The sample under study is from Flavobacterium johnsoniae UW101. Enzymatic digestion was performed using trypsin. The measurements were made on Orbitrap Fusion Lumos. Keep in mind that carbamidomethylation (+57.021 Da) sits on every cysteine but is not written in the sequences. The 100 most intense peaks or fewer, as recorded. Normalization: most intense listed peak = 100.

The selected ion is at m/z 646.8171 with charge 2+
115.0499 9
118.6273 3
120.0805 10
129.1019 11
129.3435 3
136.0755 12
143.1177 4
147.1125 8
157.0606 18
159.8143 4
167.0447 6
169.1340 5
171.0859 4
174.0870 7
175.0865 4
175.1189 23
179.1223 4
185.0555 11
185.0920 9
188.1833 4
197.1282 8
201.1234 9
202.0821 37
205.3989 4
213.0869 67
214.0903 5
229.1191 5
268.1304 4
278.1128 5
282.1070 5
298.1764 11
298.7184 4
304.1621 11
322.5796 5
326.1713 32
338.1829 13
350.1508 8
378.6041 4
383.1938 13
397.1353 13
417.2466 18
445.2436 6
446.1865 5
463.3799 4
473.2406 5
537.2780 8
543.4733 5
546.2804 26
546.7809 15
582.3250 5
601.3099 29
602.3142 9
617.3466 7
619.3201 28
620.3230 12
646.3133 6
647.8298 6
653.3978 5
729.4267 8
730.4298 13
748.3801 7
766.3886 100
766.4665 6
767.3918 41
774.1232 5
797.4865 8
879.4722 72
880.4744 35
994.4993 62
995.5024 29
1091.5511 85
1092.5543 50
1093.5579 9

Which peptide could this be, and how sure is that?
SNPDIFW(+15.99)IER
Assignment confidence: good, 90%
Competing matches: none close

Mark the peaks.
766.3886 = y5, 1091.5511 = y8, 879.4722 = y6, 213.0869 = internal-PD, 994.4993 = y7, 1092.5543 = y8+i, 767.3918 = y5+i, 202.0821 = b2, 880.4744 = y6+i, 326.1713 = internal-PDI, 995.5024 = y7+i, 601.3099 = y4-18, 619.3201 = y4, 546.2804 = y8^2, 175.1189 = y1, 417.2466 = y3, 546.7809 = y8^2+i, 397.1353 = b4-17, 620.3230 = y4+i, 304.1621 = y2, 185.0555 = b2-17, 120.0805 = immonium F, 1093.5579 = y8+2i, 602.3142 = y4-18+i, 185.0920 = internal-PD-28, 201.1234 = internal-DI-28, 350.1508 = internal-FW(+15.99), 537.2780 = y8-18^2, 174.0870 = a2, 748.3801 = y5-18, 214.0903 = internal-PD+i, 282.1070 = b3-17, 229.1191 = internal-DI, 473.2406 = internal-PDIF